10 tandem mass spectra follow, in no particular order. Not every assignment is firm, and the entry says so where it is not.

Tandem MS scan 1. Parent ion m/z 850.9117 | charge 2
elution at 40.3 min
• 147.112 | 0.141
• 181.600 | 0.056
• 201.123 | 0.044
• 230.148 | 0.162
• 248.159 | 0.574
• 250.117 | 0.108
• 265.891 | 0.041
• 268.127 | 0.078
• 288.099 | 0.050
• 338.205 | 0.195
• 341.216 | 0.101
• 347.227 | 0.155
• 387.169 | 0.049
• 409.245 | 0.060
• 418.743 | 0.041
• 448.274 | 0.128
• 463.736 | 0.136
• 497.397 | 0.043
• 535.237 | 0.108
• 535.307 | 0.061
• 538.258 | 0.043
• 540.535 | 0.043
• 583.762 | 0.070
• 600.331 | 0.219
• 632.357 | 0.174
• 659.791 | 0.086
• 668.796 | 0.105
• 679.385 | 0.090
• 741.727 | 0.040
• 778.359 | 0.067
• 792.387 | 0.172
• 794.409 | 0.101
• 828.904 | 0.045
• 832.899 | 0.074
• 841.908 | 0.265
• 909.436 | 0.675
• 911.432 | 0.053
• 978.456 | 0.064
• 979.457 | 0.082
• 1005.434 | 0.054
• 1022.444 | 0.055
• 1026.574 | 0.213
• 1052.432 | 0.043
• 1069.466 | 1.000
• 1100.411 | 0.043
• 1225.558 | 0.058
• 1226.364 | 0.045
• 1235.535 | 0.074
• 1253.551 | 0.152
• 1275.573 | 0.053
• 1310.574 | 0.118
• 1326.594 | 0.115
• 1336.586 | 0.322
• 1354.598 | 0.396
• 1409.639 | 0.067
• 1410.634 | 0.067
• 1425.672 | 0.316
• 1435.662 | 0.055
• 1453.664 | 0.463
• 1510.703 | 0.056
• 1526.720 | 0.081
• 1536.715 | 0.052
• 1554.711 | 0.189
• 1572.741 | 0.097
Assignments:
147.11 → y(1) +K
248.16 → y(2) +T
347.23 → y(3) +V
448.27 → y(4) +T
535.31 → y(5) +S
632.36 → y(6) +P
792.39 → y(7) +C[Carbamidomethyl]
1022.44 → y(9) +DD
338.21 → b(3) +[Glu->pyro-Glu]-ELL
409.25 → b(4) +A
679.39 → b(6) +NR
794.41 → b(7) +D
909.44 → b(8) +D
1069.47 → b(9) +C[Carbamidomethyl]
535.24 → b(9) 2+
583.76 → b(10) 2+ +P
1253.55 → b(11) +S
1354.60 → b(12) +T
1453.66 → b(13) +V
1554.71 → b(14) +T
230.15 → y(2)-H2O
1052.43 → b(9)-NH3
1235.54 → b(11)-H2O
1336.59 → b(12)-H2O
668.80 → b(12)-H2O 2+
1435.66 → b(13)-H2O
1536.72 → b(14)-H2O
1225.56 → a(11)
1326.59 → a(12)
1425.67 → a(13)
1526.72 → a(14)
841.91 → p-H2O 2+
201.12 → internal-TV
Interpretation: [Glu->pyro-Glu]-ELLANRDDC[Carbamidomethyl]PSTVTK, probability 70% / something unlisted, probability 30%
Precursor neutral mass: 1699.809 Da

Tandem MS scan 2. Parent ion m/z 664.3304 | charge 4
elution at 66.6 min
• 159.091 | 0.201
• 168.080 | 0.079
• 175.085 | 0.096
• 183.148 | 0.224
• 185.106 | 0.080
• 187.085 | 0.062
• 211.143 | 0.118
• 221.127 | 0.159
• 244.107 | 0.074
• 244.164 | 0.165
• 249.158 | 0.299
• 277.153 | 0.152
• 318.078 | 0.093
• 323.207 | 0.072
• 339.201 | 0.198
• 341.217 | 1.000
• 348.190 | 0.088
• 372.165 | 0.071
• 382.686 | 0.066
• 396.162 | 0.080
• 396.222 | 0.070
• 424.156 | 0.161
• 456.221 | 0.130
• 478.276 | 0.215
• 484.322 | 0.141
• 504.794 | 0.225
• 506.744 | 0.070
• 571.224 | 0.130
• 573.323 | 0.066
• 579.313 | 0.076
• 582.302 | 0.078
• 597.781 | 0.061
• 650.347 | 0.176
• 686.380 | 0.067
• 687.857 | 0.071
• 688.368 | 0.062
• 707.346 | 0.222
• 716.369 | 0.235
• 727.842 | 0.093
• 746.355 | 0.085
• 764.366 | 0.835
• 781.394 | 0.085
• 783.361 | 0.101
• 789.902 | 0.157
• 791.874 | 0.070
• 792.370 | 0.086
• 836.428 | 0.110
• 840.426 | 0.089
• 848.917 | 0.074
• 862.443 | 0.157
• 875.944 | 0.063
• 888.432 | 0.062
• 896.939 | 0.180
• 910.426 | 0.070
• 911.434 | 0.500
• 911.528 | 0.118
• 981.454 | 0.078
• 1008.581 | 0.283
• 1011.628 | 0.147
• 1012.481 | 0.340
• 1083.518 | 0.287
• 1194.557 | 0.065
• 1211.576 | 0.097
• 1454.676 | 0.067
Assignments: none made
Interpretation: no confident match
Precursor neutral mass: 2653.292 Da

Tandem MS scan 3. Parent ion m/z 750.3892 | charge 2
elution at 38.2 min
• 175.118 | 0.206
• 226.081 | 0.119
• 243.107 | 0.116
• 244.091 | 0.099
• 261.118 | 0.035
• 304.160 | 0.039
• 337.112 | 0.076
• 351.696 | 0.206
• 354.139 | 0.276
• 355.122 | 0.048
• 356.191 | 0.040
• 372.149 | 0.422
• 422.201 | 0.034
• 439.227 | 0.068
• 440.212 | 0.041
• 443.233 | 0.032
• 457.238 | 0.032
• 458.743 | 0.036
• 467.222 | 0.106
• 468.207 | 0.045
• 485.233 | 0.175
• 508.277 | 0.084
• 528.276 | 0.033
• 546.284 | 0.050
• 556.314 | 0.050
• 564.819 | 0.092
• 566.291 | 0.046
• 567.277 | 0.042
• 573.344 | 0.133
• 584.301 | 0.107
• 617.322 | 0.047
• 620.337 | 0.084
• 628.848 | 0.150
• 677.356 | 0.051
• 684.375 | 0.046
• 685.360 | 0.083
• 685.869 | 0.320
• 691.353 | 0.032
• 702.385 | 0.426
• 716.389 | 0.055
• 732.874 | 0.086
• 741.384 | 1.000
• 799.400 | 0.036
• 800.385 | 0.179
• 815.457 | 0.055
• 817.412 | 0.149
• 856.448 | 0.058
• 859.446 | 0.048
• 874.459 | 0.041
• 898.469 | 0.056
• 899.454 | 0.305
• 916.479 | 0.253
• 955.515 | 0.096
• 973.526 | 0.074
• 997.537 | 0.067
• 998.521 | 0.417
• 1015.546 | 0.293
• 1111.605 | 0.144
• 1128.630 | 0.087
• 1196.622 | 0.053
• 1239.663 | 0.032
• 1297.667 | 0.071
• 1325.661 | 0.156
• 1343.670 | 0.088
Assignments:
175.12 → y(1) +R
304.16 → y(2) +E
573.34 → y(4) +IR
702.39 → y(5) +E
817.41 → y(6) +D
916.48 → y(7) +V
458.74 → y(7) 2+
1015.55 → y(8) +V
508.28 → y(8) 2+
1128.63 → y(9) +I
564.82 → y(9) 2+
628.85 → y(10) 2+ +Q
685.87 → y(11) 2+ +N
244.09 → b(2) +Q[Deamidated]N
372.15 → b(3) +Q
485.23 → b(4) +I
584.30 → b(5) +V
1196.62 → b(10)
1325.66 → b(11) +E
443.23 → y(3)-NH3
556.31 → y(4)-NH3
684.38 → y(5)-H2O
685.36 → y(5)-NH3
799.40 → y(6)-H2O
800.39 → y(6)-NH3
898.47 → y(7)-H2O
899.45 → y(7)-NH3
997.54 → y(8)-H2O
998.52 → y(8)-NH3
1111.61 → y(9)-NH3
1239.66 → y(10)-NH3
620.34 → y(10)-NH3 2+
677.36 → y(11)-NH3 2+
226.08 → b(2)-H2O
354.14 → b(3)-H2O
355.12 → b(3)-NH3
467.22 → b(4)-H2O
468.21 → b(4)-NH3
566.29 → b(5)-H2O
567.28 → b(5)-NH3
457.24 → a(4)
1297.67 → a(11)
741.38 → p-H2O 2+
243.11 → internal-NQ
356.19 → internal-NQI
528.28 → internal-EIRE
Interpretation: Q[Deamidated]NQIVVDEIRER, probability 98%
Modified residues: deamidation on Q1 | Formula: C62H106N20O23 | Bond coverage: 10 of 11 | Protein match: Myeloperoxidase (Mpo, P11247) | Taxon: Mus musculus | Precursor neutral mass: 1498.764 Da | Order not fixed by the main ion series: I9-R10

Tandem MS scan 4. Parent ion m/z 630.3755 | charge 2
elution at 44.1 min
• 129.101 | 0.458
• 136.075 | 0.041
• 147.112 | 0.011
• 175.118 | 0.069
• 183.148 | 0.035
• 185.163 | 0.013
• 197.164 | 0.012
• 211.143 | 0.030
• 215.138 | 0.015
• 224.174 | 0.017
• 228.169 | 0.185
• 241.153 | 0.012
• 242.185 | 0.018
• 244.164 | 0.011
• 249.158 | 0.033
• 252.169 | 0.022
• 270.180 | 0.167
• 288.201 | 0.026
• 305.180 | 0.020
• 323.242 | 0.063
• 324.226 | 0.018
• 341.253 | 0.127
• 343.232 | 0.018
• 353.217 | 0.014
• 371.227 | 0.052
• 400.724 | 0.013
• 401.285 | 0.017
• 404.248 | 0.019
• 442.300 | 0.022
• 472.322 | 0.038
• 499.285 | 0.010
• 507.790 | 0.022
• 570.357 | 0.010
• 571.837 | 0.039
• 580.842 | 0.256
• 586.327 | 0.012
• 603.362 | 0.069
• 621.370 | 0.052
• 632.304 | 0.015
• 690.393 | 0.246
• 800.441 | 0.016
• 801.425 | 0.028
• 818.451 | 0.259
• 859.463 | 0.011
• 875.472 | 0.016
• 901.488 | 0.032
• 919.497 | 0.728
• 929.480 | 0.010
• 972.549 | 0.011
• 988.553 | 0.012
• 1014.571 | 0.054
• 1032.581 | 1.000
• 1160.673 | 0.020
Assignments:
175.12 → y(1) +R
288.20 → y(2) +I
401.29 → y(3) +I
472.32 → y(4) +A
603.36 → y(5) +M
690.39 → y(6) +S
818.45 → y(7) +Q
919.50 → y(8) +T
1032.58 → y(9) +L
1160.67 → y(10) +K
580.84 → y(10) 2+
228.17 → b(2) +VK
341.25 → b(3) +L
442.30 → b(4) +T
570.36 → b(5) +Q
859.46 → b(8) +SMA
972.55 → b(9) +I
800.44 → y(7)-H2O
801.43 → y(7)-NH3
400.72 → y(7)-H2O 2+
901.49 → y(8)-H2O
1014.57 → y(9)-H2O
507.79 → y(9)-H2O 2+
571.84 → y(10)-H2O 2+
211.14 → b(2)-NH3
323.24 → b(3)-H2O
324.23 → b(3)-NH3
621.37 → p-H2O 2+
215.14 → internal-LT
242.19 → internal-KL
343.23 → internal-KLT
Interpretation: VKLTQSMAIIR, probability 99%
Modified residues: none | Formula: C55H102N16O15S | Bond coverage: 10 of 10 | Protein match: Glutathione S-transferase class-mu 26 kDa isozyme (P08515) | Taxon: Schistosoma japonicum | Precursor neutral mass: 1258.736 Da | Termini: one end was not made by the enzyme | Order not fixed by the main ion series: none

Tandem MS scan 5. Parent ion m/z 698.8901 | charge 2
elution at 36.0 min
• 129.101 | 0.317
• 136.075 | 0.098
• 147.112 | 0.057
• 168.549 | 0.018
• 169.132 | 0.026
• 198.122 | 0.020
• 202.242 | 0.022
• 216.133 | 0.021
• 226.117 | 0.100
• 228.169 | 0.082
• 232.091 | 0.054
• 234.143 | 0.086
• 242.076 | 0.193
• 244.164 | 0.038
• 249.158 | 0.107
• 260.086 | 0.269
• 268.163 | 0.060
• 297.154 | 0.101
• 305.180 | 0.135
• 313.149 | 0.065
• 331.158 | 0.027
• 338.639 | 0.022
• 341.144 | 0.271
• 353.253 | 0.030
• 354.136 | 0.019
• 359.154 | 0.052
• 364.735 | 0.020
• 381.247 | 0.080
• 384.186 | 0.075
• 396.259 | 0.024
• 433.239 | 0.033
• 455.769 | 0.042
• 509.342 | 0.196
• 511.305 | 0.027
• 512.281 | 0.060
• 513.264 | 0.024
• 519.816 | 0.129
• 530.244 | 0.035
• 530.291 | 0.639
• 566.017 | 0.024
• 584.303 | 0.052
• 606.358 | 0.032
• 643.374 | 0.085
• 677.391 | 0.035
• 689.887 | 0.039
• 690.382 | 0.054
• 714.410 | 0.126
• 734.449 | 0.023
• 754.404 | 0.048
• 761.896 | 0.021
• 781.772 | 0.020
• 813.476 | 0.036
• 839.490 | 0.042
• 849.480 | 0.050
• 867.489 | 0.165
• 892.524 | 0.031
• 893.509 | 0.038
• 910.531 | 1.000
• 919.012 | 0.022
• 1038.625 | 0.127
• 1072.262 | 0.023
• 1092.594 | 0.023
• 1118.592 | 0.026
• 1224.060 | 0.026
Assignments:
147.11 → y(1) +K
234.14 → y(2) +S
305.18 → y(3) +A
433.24 → y(4) +Q
530.29 → y(5) +P
643.37 → y(6) +L
714.41 → y(7) +A
813.48 → y(8) +V
910.53 → y(9) +P
455.77 → y(9) 2+
1038.63 → y(10) +K
519.82 → y(10) 2+
260.09 → b(3) +[Formyl]-SGS
359.15 → b(4) +V
584.30 → b(6) +KP
754.40 → b(8) +VA
867.49 → b(9) +L
1092.59 → b(11) +PQ
129.10 → y(1)-H2O
216.13 → y(2)-H2O
512.28 → y(5)-H2O
513.26 → y(5)-NH3
892.52 → y(9)-H2O
893.51 → y(9)-NH3
511.31 → y(10)-NH3 2+
242.08 → b(3)-H2O
341.14 → b(4)-H2O
849.48 → b(9)-H2O
232.09 → a(3)
331.16 → a(4)
839.49 → a(9)
689.89 → p-H2O 2+
690.38 → p-NH3 2+
198.12 → internal-PQ-CO
226.12 → internal-PQ
228.17 → internal-VK
268.16 → internal-PVA
297.15 → internal-PQA
381.25 → internal-PVAL
384.19 → internal-PQAS
396.26 → internal-KPVA
606.36 → internal-PVALPQ
Interpretation: [Formyl]-SGSVKPVALPQASK, probability 75% / SGS[Formyl]VKPVALPQASK, probability 10% / something unlisted, probability 15%
The peaks do not settle the modification site.
Protein match: Cathepsin G (Ctsg, P28293) | Taxon: Mus musculus | Precursor neutral mass: 1395.766 Da

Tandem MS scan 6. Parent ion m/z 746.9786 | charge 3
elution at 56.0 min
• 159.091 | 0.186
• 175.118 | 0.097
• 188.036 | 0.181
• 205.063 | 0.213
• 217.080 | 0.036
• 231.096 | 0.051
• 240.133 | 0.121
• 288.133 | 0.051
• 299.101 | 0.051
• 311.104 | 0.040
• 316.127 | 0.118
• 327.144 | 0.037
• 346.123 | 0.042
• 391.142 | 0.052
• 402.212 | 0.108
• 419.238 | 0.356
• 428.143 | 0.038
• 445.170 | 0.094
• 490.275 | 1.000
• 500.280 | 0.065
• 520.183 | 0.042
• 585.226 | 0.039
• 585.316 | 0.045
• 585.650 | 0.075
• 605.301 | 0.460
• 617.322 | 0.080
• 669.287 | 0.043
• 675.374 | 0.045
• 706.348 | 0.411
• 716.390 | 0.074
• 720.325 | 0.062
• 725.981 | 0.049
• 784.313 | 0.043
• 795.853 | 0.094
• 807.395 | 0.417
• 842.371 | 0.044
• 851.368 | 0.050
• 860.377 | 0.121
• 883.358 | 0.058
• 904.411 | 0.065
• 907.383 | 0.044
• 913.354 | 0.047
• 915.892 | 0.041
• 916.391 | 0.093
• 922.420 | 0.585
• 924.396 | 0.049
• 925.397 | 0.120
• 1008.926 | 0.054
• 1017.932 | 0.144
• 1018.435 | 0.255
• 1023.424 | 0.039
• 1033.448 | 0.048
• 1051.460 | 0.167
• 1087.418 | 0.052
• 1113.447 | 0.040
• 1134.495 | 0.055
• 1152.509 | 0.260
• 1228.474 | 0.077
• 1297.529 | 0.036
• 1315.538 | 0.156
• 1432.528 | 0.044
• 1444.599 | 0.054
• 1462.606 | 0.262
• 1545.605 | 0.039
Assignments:
175.12 → y(1) +R
419.24 → y(3) +PF
490.28 → y(4) +A
605.30 → y(5) +D
706.35 → y(6) +T
807.40 → y(7) +T
922.42 → y(8) +D
1051.46 → y(9) +E
1152.51 → y(10) +T
1315.54 → y(11) +M[Dioxidation]
1462.61 → y(12) +F
795.85 → y(13) 2+ +K
860.38 → y(14) 2+ +E
1017.93 → y(16) 2+ +WE
205.06 → b(2) +GM[Oxidation]
391.14 → b(3) +W
520.18 → b(4) +E
1087.42 → b(8)
1432.53 → b(11) +TED
402.21 → y(3)-NH3
904.41 → y(8)-H2O
1033.45 → y(9)-H2O
1134.50 → y(10)-H2O
1297.53 → y(11)-H2O
1444.60 → y(12)-H2O
851.37 → y(14)-H2O 2+
915.89 → y(15)-H2O 2+
1008.93 → y(16)-H2O 2+
327.14 → b(3)-CH4SO
585.23 → b(5)-CH4SO
1023.42 → b(8)-CH4SO
217.08 → internal-DT
231.10 → internal-TE
288.13 → internal-WE-CO
311.10 → internal-FM[Dioxidation]
316.13 → internal-WE
346.12 → internal-TED
445.17 → internal-WEE
159.09 → imm(W)
1018.44 → y(16) 2+ isotope
Interpretation: GM[Oxidation]WEEKFM[Dioxidation]TEDTTDAPFR, probability 90%
Modified residues: oxidation on M2 and dioxidation on M8 | Formula: C96H139N23O35S2 | Bond coverage: 15 of 17 | Protein match: Leukocyte elastase inhibitor A (Serpinb1a, Q9D154) | Taxon: Mus musculus | Precursor neutral mass: 2237.914 Da | Order not fixed by the main ion series: G1-M2, P16-F17

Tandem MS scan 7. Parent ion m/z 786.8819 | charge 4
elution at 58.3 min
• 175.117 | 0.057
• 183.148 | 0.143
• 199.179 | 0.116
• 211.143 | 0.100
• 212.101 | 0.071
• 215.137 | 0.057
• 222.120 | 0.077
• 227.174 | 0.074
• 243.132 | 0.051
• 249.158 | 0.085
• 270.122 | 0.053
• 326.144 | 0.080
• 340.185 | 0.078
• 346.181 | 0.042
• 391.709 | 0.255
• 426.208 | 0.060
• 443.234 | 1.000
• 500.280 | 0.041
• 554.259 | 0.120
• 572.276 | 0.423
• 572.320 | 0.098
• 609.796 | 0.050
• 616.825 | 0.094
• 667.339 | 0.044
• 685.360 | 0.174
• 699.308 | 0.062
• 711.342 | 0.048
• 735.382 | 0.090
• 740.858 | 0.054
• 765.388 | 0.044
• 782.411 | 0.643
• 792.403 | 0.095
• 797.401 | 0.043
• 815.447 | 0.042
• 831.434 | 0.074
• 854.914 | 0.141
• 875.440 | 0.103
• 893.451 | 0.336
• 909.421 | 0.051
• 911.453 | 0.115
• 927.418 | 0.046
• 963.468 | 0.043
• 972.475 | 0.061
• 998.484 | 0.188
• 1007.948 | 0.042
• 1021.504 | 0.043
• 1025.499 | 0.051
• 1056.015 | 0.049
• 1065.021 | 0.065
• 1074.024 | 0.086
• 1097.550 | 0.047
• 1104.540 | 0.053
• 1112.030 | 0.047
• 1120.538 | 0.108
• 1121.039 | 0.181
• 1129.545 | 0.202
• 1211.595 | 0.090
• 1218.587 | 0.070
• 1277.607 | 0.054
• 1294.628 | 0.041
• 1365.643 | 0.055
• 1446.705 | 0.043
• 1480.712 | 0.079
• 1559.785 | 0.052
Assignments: none made
Interpretation: none found
Precursor neutral mass: 3143.498 Da

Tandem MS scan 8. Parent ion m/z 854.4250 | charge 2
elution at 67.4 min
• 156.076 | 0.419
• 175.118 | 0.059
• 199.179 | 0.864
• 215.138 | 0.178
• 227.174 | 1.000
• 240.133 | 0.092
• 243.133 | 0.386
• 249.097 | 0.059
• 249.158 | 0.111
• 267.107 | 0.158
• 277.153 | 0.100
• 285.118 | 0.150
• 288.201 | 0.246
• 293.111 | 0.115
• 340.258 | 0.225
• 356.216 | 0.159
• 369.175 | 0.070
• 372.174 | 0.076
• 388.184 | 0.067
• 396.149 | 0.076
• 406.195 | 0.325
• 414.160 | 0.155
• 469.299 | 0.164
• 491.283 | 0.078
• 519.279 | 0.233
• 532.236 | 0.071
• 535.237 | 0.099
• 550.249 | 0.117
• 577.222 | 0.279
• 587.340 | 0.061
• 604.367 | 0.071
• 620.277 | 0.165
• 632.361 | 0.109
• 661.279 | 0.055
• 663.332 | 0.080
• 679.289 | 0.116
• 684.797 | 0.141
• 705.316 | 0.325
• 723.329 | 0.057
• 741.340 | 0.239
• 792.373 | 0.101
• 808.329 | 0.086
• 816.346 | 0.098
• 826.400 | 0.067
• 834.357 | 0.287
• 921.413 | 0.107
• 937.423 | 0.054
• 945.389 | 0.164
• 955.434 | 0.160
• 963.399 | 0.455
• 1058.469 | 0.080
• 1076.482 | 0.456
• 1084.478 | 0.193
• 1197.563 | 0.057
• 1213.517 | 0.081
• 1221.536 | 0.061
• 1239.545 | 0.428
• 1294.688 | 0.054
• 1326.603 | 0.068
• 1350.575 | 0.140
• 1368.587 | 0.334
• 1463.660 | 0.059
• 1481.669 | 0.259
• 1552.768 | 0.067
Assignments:
156.08 → y(1) +H
285.12 → y(2) +E
414.16 → y(3) +E
577.22 → y(4) +Y
705.32 → y(5) +K
834.36 → y(6) +E
963.40 → y(7) +E
1076.48 → y(8) +L
1239.55 → y(9) +Y
620.28 → y(9) 2+
1368.59 → y(10) +E
684.80 → y(10) 2+
1481.67 → y(11) +L
741.34 → y(11) 2+
227.17 → b(2) +LL
340.26 → b(3) +L
469.30 → b(4) +E
632.36 → b(5) +Y
1294.69 → b(10)
1552.77 → b(12) +EE
267.11 → y(2)-H2O
396.15 → y(3)-H2O
816.35 → y(6)-H2O
945.39 → y(7)-H2O
1058.47 → y(8)-H2O
1221.54 → y(9)-H2O
1350.58 → y(10)-H2O
1463.66 → y(11)-H2O
199.18 → a(2)
604.37 → a(5)
215.14 → internal-LE-CO
243.13 → internal-LE
249.16 → internal-YL-CO
277.15 → internal-YL
293.11 → internal-EY
356.22 → internal-LLE
372.17 → internal-LEE
388.18 → internal-LEY-H2O
406.20 → internal-LEY
519.28 → internal-LLEY
535.24 → internal-EYLE
550.25 → internal-EEKY
Interpretation: LLLEYLEEKYEEH, probability 99%
Modified residues: none | Formula: C79H118N16O26 | Bond coverage: 11 of 12 | Protein match: Glutathione S-transferase class-mu 26 kDa isozyme (P08515) | Taxon: Schistosoma japonicum | Precursor neutral mass: 1706.835 Da | Termini: one end was not made by the enzyme | Order not fixed by the main ion series: none

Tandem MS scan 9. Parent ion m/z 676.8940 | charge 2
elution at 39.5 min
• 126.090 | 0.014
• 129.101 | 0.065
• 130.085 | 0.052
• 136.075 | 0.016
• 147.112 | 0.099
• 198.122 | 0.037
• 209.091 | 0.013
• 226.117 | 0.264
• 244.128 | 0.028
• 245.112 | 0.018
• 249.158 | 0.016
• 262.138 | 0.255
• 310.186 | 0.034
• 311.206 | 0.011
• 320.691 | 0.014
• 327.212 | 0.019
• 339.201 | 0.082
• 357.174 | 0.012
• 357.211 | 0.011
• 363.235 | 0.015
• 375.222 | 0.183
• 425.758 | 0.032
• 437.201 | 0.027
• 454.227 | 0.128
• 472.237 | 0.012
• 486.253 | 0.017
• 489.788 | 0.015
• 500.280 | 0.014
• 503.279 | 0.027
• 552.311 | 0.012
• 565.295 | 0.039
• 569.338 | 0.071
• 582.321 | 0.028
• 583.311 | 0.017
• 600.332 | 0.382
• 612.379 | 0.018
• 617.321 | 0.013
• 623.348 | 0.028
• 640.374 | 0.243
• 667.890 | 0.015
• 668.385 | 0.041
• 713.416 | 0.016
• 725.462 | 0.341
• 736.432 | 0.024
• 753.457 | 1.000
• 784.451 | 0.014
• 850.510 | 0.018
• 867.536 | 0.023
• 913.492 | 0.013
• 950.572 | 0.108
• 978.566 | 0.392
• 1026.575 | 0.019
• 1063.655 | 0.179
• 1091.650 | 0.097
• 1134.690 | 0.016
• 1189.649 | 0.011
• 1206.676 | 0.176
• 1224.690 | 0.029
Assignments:
147.11 → y(1) +K
262.14 → y(2) +D
375.22 → y(3) +I
503.28 → y(4) +Q
600.33 → y(5) +P
713.42 → y(6) +I
357.21 → y(6) 2+
784.45 → y(7) +A
913.49 → y(8) +E
1026.58 → y(9) +I
327.21 → b(2) +[Acetyl]-KR
569.34 → b(4) +IE
640.37 → b(5) +A
320.69 → b(5) 2+
753.46 → b(6) +I
850.51 → b(7) +P
425.76 → b(7) 2+
978.57 → b(8) +Q
489.79 → b(8) 2+
1091.65 → b(9) +I
1206.68 → b(10) +D
129.10 → y(1)-H2O
130.09 → y(1)-NH3
244.13 → y(2)-H2O
245.11 → y(2)-NH3
486.25 → y(4)-NH3
582.32 → y(5)-H2O
583.31 → y(5)-NH3
310.19 → b(2)-NH3
552.31 → b(4)-NH3
623.35 → b(5)-NH3
736.43 → b(6)-NH3
1189.65 → b(10)-NH3
612.38 → a(5)
725.46 → a(6)
950.57 → a(8)
1063.66 → a(9)
667.89 → p-H2O 2+
668.39 → p-NH3 2+
198.12 → internal-PQ-CO
226.12 → internal-PQ
339.20 → internal-IPQ
357.17 → internal-QID
454.23 → internal-PQID
Interpretation: [Acetyl]-KRIEAIPQIDK, probability 75% / K[Acetyl]RIEAIPQIDK, probability 10% / something unlisted, probability 15%
The peaks do not settle the modification site.
Protein match: Glutathione S-transferase class-mu 26 kDa isozyme (P08515) | Taxon: Schistosoma japonicum | Precursor neutral mass: 1351.773 Da

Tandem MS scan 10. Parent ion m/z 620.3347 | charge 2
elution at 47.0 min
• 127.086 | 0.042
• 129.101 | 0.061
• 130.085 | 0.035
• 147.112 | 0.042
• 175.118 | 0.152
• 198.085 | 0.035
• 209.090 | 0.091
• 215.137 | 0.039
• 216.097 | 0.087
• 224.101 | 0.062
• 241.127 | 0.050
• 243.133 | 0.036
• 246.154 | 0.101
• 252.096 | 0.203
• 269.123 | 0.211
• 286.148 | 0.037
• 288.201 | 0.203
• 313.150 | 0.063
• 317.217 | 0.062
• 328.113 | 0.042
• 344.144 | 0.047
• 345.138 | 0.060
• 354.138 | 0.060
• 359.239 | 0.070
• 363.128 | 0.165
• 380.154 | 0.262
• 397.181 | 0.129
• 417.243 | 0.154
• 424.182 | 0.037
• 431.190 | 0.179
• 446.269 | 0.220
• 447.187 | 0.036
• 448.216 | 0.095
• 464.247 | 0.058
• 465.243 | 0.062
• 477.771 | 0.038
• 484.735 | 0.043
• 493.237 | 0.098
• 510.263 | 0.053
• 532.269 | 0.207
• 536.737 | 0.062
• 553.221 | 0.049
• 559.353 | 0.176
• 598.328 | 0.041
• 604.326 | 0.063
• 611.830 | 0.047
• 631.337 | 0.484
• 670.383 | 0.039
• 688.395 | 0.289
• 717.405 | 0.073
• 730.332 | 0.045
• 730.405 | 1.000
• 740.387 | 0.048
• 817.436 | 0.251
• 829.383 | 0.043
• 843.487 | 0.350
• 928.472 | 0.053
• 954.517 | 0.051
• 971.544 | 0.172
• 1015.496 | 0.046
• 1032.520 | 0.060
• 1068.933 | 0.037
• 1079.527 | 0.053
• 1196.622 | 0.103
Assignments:
175.12 → y(1) +R
288.20 → y(2) +I
417.24 → y(3) +E
532.27 → y(4) +D
631.34 → y(5) +V
730.41 → y(6) +V
843.49 → y(7) +I
971.54 → y(8) +Q
269.12 → b(2) +[Delta:H(2)C(2)]-QN
397.18 → b(3) +Q
510.26 → b(4) +I
954.52 → y(8)-NH3
252.10 → b(2)-NH3
380.15 → b(3)-NH3
493.24 → b(4)-NH3
127.09 → a(1)
241.13 → a(2)
215.14 → internal-EI-CO
243.13 → internal-EI
344.14 → internal-VDE
Interpretation: [Delta:H(2)C(2)]-QNQIVVDEIR, probability 85% / something unlisted, probability 15%
Modified residues: an acetaldehyde adduct on the N-terminus | Bond coverage: 8 of 9 | Protein match: Myeloperoxidase (Mpo, P11247) | Taxon: Mus musculus | Precursor neutral mass: 1238.655 Da | Order not fixed by the main ion series: Q1-N2

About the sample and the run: Origin (species): Mus musculus. The study asks how the Rac-GEF Tiam1 controls neutrophil adhesion, migration and effector responses. Proteins binding nucleotide-free GST-Rac1-G15A were pulled down from fMLP-stimulated wild type and Tiam1 knockout mouse neutrophils and identified by mass spectrometry. Protease: trypsin. The instrument in this experiment was Orbitrap Fusion Lumos; ions were fragmented by HCD.